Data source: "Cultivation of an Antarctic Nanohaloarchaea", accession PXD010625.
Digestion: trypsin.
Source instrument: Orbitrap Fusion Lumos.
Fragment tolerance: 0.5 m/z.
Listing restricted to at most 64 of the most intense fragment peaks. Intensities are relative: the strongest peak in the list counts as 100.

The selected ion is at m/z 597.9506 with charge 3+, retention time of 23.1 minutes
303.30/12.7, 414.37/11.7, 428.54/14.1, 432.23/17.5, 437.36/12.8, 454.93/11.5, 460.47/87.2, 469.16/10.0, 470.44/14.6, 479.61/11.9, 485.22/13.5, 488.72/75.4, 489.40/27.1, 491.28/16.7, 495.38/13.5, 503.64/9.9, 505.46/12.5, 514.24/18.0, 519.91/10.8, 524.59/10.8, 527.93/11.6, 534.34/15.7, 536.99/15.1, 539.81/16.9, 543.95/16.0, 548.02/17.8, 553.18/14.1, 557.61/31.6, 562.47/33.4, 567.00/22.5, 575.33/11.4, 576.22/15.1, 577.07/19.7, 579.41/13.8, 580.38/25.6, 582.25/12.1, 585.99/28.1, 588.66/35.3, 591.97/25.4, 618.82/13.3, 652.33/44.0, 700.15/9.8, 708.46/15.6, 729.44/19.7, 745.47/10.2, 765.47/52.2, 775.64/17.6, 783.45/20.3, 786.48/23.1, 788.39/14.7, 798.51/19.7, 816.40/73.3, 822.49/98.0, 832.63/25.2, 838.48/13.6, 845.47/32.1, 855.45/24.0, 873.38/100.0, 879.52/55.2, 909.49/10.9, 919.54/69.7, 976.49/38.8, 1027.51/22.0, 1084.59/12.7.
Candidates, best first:
- (+57.02)-ANDRQSGSPGGLYEQR (likely, 65%)
- ANDRQSGSPGGLYE(+57.02)QR (long shot, 5%)
- AND(+57.02)RQSGSPGGLYEQR (long shot, 5%)
Positional isomers that this scan does not fully resolve.
Measured neutral mass: 1790.830 Da
Explained peaks (top candidate): b8 873.38; y7 822.49; y8 2+ 460.47; y8 919.54; y6 765.47; y15 2+ 832.63; b8-H2O 855.45; b7 786.48; b10 1027.51; b6 729.44; b4 or b10 2+ 514.24; y14 2+ 775.64; y3 432.23; y5 708.46; b8 2+ 437.36; y2 303.30; b11 1084.59; b10-H2O 2+ 505.46; b14 2+ 745.47